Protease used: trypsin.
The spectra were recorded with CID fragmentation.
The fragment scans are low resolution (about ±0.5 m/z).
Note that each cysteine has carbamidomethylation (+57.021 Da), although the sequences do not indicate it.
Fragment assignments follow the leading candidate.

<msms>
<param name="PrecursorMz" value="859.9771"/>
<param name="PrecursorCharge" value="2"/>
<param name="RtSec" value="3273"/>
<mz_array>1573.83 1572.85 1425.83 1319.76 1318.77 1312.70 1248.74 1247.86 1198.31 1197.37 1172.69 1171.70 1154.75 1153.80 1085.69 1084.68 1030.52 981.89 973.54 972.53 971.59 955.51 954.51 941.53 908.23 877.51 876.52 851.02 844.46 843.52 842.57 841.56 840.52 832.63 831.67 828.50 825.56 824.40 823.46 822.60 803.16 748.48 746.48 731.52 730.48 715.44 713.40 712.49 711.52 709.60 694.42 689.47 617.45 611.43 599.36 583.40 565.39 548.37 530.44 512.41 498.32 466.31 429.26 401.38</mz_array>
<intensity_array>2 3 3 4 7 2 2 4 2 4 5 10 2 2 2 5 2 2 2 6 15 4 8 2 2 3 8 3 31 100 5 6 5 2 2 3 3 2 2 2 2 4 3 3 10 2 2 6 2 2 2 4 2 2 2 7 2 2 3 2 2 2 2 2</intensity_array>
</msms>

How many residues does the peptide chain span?
Peptide length = 16 residues.

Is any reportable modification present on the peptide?
No, nothing to report.

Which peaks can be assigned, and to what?
  401.38 b4
  530.44 b5-H2O
  548.37 b5
  617.45 b6-H2O
  689.47 y6
  709.60 y13 2+
  730.48 b7-H2O
  731.52 b7-H2O M+1
  746.48 y7
  748.48 b7
  825.56 y8-H2O
  843.52 y8
  844.46 y8 M+1
  851.02 p-H2O 2+
  876.52 b8
  877.51 b8 M+1
  954.51 y9-NH3
  971.59 y9
  972.53 y9 M+1
  973.54 b9
  1030.52 b10
  1084.68 y10
  1085.69 y10 M+1
  1154.75 y11-NH3
  1171.70 y11
  1172.69 y11 M+1
  1312.70 b13
  1318.77 y12
  1319.76 y12 M+1
  1425.83 b14
  1572.85 b15
  1573.83 b15 M+1

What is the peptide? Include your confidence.
TSIVFSLQPGPGQLFK [0.99]

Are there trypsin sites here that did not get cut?
Missed cleavages: none.

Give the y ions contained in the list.
y6, y7, y8, y9, y10, y11, y12 and y13.

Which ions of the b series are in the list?
b4, b5, b7, b8, b9, b10, b13, b14 and b15.

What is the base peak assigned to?
Peak m/z 843.52 -> y8: the last 8 residues (PGPGQLFK), charge 1+.